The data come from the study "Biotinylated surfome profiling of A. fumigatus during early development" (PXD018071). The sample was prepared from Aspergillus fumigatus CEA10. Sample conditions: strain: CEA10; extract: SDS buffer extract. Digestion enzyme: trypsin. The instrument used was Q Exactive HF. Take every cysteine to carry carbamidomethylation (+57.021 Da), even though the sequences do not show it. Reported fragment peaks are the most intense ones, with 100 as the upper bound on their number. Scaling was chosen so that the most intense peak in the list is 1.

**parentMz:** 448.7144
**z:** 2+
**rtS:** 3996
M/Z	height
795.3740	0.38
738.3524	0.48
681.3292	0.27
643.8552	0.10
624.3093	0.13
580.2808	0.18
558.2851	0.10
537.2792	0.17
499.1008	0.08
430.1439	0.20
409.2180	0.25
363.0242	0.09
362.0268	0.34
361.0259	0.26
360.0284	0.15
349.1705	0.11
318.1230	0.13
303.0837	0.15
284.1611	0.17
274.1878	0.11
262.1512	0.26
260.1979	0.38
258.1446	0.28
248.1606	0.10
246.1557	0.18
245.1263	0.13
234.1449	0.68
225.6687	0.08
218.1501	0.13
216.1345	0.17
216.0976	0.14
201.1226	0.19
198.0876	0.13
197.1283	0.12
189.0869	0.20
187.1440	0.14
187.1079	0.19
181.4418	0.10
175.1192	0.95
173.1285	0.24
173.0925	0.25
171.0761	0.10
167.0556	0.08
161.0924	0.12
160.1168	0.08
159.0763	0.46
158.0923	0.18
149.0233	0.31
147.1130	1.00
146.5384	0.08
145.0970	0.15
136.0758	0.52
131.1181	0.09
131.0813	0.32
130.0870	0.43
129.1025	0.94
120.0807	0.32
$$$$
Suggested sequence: TGGGSQFSR (very high)
Mods: none; Calculated mass: 895.4148 Da; Mass error: -0.6 ppm; Explained intensity: 32%; Bonds covered: 8 of 8; Order not fixed by the main ion series: none
Fragment ions: F immonium (120.08), a2 (131.08), y1-17 (158.09), b2 (159.08), y1 (175.12), b3-18 (198.09), b3 (216.10), y2-17 (245.13), y2 (262.15), y3 (409.22), y4 (537.28), y5 (624.31), y6 (681.33), y7 (738.35), y8 (795.37)